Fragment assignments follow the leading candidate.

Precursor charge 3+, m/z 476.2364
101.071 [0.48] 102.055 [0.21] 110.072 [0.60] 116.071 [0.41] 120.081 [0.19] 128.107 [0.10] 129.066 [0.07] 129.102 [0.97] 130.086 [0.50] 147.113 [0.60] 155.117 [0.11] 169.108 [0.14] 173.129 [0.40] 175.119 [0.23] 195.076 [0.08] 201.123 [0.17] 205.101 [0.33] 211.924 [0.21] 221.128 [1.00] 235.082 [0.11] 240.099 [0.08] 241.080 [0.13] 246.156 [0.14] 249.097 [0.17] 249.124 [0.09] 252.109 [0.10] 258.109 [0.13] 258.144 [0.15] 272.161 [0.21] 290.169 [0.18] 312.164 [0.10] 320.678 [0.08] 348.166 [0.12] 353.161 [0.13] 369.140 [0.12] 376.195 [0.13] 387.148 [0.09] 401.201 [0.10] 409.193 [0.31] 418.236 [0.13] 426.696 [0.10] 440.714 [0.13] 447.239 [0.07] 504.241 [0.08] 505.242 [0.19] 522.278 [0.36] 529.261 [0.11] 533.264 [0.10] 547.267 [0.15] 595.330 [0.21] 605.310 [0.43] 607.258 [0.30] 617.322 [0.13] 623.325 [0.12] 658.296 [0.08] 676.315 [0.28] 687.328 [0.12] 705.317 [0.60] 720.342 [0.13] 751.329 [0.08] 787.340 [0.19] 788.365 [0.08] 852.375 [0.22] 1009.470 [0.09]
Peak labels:
147.113 → y1+ +K
290.169 → y2+ +E(+14.02)
418.236 → y3+ +Q
547.267 → y4+ +E
676.315 → y5+ +E
409.193 → b3+ +HRD
205.101 → b3++
522.278 → b4+ +L
623.325 → b5+ +T
312.164 → b5++
376.195 → b6++ +Q
440.714 → b7++ +E
1009.470 → b8+ +E
505.242 → b8++
129.102 → y1-H2O+
130.086 → y1-NH3+
272.161 → y2-H2O+
401.201 → y3-NH3+
529.261 → y4-H2O+
658.296 → y5-H2O+
787.340 → y6-NH3+
605.310 → b5-H2O+
595.330 → a5+
369.140 → internal QEE-H2O
387.148 → internal QEE
101.071 → imm(Q)
102.055 → imm(E)
110.072 → imm(H)
Sequences that fit:
1. HRDLTQEEQE(+14.02)K (0.90)
Modifications: methylation on E10
Theoretical neutral mass: 1425.6848 Da
Error: +1.8 ppm
Share of listed intensity explained: 53%
Bonds covered: 8 of 10
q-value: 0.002
Protein's organism: Bacillus subtilis
Precursor neutral mass: 1425.687 Da
Order not fixed by the main ion series: H1-D3

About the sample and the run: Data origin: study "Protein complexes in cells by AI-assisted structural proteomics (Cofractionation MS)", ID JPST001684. Organism of origin: Bacillus subtilis subsp. subtilis str. 168. Sample details: strain: 168. Peptides were produced with trypsin as the protease. Measured on Q Exactive.